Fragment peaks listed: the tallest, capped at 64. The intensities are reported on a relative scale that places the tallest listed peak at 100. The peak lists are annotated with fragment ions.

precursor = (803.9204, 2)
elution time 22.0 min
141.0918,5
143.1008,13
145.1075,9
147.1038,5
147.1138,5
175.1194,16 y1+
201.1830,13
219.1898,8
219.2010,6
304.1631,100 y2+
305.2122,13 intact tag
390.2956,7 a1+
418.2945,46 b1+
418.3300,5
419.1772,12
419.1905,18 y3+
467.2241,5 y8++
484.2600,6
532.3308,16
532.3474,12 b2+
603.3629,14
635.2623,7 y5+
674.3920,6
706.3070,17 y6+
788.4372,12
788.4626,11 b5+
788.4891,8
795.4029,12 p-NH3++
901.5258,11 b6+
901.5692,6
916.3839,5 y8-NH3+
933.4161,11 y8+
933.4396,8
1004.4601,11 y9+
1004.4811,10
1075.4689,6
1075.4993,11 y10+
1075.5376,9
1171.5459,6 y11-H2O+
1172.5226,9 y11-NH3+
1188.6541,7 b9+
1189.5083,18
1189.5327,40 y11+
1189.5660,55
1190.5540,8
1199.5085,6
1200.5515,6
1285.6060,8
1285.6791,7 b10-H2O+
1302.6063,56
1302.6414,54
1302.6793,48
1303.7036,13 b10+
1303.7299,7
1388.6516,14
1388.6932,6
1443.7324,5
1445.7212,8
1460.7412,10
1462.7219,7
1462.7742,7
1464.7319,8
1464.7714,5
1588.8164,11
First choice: [+304.2054]-INAANIATDDER
Conf.: 99%
Lower-ranked matches: none
Mods: an iTRAQ 8-plex tag on the N-terminus
Formula: C59[13C]7H111N20[15N]O25
Mass error: -0.2 ppm
Cleavages seen: 10 of 11
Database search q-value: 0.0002
Neutral mass: 1605.826 Da
Order not shown by the fragments: T8-D9

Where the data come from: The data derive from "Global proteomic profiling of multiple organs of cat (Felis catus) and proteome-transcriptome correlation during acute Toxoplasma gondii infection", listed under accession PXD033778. Biological source: Felis catus. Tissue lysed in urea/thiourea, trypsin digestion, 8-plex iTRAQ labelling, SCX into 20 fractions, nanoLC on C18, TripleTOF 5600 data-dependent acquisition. Proteins were proteolysed with trypsin. Measured on TripleTOF 5600.